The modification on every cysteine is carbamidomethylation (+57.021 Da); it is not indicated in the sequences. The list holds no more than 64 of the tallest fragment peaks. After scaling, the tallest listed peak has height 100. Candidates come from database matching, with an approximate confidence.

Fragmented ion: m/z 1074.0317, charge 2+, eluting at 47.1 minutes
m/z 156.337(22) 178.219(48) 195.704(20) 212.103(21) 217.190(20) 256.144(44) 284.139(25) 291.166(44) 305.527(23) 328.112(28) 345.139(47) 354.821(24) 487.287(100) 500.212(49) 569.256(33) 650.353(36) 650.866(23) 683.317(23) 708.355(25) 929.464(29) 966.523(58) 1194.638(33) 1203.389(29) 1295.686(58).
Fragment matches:
291.17  y3
487.29  y5
650.35  y6
966.52  y9
1194.64  y11
1295.69  y12
569.26  b5
256.14  internal PW-CO
284.14  internal PW
345.14  internal TQD
500.21  internal DPWT
Top hit: [Gln->pyro-Glu]-QLTQDPWTDITSKYPVGSK (probable, 90%)
Modified residues: cyclisation to pyroglutamate on the N-terminus; Formula: C97H147N23O32; Mass error: -4.4 ppm; Explained intensity: 61%; Protein: 30S ribosomal protein S1 (rpsA, A5FG81); Species: Flavobacterium johnsoniae; Observed mass: 2146.049 Da

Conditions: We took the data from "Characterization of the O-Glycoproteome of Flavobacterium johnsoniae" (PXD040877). Material from Flavobacterium johnsoniae UW101 was analysed. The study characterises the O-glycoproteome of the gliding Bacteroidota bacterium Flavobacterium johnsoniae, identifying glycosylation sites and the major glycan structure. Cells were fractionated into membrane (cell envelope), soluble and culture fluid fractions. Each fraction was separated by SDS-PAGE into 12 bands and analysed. Sample details: strain: UW101; extract: SDS-PAGE gel bands, trypsin digest. Proteolytic enzyme: trypsin. The experiment used Orbitrap Fusion Lumos as its mass spectrometer.